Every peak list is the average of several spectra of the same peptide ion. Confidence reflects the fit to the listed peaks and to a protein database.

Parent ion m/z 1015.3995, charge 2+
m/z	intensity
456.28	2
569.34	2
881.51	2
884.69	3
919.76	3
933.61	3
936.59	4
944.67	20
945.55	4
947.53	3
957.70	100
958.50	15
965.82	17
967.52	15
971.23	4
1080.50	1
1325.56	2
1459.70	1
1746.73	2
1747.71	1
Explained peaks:
* 456.28 = y4
* 569.34 = y5
* 881.51 = y8-H3PO4
* 1080.50 = y9
* 1325.56 = y11
* 1746.73 = b16
* 1747.71 = b16 M+1
Leading candidate: SSSNNTNNMTS(+79.97)NEIGDHK (prob. 70%) or SSSNNTNNMT(+79.97)SNEIGDHK (prob. 20%)

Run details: Sample origin: Plasmodium falciparum. Fragmentation was done with CID. Fragment masses are of low resolution, good to about 0.5 m/z.